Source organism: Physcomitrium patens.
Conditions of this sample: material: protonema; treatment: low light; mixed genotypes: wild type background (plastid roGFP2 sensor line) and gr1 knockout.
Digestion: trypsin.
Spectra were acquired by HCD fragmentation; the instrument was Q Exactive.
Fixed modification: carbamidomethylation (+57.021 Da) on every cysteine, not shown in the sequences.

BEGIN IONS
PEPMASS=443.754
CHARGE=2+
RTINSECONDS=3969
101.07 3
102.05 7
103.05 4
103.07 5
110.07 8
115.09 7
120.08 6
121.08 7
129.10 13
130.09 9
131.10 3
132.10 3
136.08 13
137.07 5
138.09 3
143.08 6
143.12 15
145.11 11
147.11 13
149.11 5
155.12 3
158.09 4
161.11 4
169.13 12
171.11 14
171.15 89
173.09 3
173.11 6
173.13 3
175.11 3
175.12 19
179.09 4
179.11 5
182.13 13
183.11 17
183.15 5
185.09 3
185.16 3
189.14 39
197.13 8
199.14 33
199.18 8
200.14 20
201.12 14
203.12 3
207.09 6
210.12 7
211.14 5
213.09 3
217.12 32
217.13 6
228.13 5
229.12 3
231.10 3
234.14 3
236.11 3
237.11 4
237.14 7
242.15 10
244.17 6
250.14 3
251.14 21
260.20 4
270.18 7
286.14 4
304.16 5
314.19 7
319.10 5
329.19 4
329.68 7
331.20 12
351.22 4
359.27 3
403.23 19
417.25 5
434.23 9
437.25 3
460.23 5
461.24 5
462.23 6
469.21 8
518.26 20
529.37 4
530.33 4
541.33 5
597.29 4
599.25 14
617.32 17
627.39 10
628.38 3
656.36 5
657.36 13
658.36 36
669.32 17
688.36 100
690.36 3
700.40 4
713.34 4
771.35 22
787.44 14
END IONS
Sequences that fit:
- VVAVDVER - almost certain
Elemental formula: C38H67N11O13; Calculated monoisotopic mass: 885.4920 Da; Explained intensity: 33%; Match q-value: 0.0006; Precursor neutral mass: 885.493 Da; Order not shown by the fragments: none
Assigned peaks: y1 +R at 175.12 | y2 +E at 304.16 | y3 +V at 403.23 | y4 +D at 518.26 | y5 +V at 617.32 | y6 +A at 688.36 | y7 +V at 787.44 | b2 +VV at 199.14 | b3 +A at 270.18 | y1-NH3 at 158.09 | a2 at 171.15 | int AVD at 286.14 | imm E at 102.05